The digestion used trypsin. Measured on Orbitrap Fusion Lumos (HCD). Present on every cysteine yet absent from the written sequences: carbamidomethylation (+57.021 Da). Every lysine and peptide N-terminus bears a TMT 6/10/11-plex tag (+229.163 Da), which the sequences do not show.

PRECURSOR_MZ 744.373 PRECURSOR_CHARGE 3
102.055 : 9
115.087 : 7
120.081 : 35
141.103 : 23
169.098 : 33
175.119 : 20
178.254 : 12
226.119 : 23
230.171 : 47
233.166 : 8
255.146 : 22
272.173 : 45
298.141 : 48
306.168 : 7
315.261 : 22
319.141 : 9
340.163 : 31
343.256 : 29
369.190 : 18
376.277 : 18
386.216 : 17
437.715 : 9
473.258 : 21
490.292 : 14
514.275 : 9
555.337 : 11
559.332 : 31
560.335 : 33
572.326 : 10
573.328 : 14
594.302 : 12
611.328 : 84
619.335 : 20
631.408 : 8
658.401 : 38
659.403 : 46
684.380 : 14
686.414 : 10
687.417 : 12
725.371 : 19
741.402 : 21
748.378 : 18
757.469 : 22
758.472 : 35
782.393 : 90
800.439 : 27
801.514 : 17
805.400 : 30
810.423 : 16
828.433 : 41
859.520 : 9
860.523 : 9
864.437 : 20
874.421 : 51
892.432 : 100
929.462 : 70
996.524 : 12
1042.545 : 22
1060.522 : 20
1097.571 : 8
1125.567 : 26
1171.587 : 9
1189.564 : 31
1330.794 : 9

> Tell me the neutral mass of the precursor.
2230.097 Da. Working: subtract the proton mass 1.00728 from the m/z, then multiply by 3.

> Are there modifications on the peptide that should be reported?
Yes (oxidation on M2).

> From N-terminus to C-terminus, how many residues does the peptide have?
Length: 18 residues.

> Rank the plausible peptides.
IM[Oxidation]EEGSPAELFGNPQNPR
Reliability: almost certain, 99%

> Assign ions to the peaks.
Imm-E: 102.055
Imm-F: 120.081
internal PA-CO: 141.103
internal PA: 169.098
y_1: 175.119
internal PQ: 226.119
whole tag: 230.171
y_2-NH3: 255.146
y_2: 272.173
internal PAE: 298.141
y_5++: 306.168
a_1: 315.261
internal FGN: 319.141
internal NPQ: 340.163
b_1: 343.256
y_3-NH3: 369.190
y_3: 386.216
b_2: 490.292
y_4: 514.275
b_3-CH4SO: 555.337
y_5-NH3: 594.302
y_5: 611.328
b_3: 619.335
b_4-CH4SO: 684.380
y_6: 725.371
b_5-CH4SO: 741.402
b_4: 748.378
y_7: 782.393
b_5: 805.400
b_6-CH4SO: 828.433
a_6: 864.437
b_6-H2O: 874.421
b_6: 892.432
y_8: 929.462
b_8-CH4SO: 996.524
y_9: 1042.545
b_8: 1060.522
b_9-CH4SO: 1125.567
y_10: 1171.587
b_9: 1189.564

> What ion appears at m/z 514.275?
The signal at m/z 514.275 is annotated y_4: the last 4 residues (QNPR), charge 1+.

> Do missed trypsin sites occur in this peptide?
Missed cleavages: none.

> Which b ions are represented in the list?
b1, b2, b3, b4, b5, b6, b8 and b9.

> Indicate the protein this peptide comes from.
ABC transporter related (Dhaf_4750, B8FYZ3), residues 213 to 230.